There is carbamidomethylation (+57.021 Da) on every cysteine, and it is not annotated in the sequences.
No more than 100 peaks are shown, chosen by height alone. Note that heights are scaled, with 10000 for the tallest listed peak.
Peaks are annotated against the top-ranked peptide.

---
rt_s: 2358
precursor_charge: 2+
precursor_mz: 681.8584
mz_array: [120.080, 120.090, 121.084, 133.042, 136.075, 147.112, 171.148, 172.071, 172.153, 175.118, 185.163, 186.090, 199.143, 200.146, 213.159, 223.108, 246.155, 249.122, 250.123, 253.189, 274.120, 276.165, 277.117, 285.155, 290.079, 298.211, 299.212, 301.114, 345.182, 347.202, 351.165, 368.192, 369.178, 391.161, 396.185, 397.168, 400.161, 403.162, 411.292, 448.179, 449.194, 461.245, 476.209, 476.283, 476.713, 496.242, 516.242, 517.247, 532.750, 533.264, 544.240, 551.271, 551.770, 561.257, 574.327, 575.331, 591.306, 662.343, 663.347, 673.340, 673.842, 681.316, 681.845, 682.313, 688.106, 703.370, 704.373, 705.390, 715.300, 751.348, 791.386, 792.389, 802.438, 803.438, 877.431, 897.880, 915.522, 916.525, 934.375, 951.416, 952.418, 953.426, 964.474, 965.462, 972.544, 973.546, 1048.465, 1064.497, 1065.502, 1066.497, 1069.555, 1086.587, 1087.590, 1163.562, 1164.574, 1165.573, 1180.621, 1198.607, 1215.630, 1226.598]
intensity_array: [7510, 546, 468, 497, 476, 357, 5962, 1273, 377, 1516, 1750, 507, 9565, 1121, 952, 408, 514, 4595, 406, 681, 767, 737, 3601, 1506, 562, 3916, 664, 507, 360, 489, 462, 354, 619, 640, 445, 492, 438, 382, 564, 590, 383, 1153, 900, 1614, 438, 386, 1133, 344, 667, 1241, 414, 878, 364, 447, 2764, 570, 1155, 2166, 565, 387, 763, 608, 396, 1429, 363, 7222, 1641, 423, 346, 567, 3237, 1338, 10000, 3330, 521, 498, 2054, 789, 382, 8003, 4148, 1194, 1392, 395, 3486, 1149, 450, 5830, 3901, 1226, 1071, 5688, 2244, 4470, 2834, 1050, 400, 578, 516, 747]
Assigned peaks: 120.080: immonium F | 121.084: immonium F 13C | 172.071: internal NG | 175.118: y1 | 185.163: internal LV-28 | 213.159: internal LV | 246.155: y2 | 249.122: a2 | 250.123: a2 13C | 277.117: b2 | 285.155: internal NGL | 301.114: internal ENG | 347.202: y3 | 391.161: b3 | 448.179: b4 | 461.245: y4 | 544.240: b5-17 | 574.327: y5 | 575.331: y5 13C | 673.340: parent-17^2 | 703.370: y6 | 704.373: y6 13C | 802.438: y7 | 803.438: y7 13C | 915.522: y8 | 916.525: y8 13C | 972.544: y9 | 973.546: y9 13C | 1069.555: y10-17 | 1086.587: y10 | 1087.590: y10 13C | 1198.607: y11-17 | 1215.630: y11
Rank 1: FENGLVELNTAR [90%]
PTMs: none; Formula: C59H95N17O20; Monoisotopic mass: 1361.6939 Da; Precursor mass error: +6.1 ppm; Intensity explained: 44%; Bond coverage: 11 of 11; Source protein: Exportin-T (xpo-3, W6RQY2); Species: Caenorhabditis elegans; Measured neutral mass: 1361.702 Da; Stretches of unproven order: none

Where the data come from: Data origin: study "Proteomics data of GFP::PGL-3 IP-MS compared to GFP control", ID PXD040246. Source species: Caenorhabditis elegans. Sample conditions: material: embryos; treatment: heat stress (26 °C); extract: GFP-Trap immunoprecipitation. The digesting enzyme was trypsin. Setup: Orbitrap Exploris 480, HCD.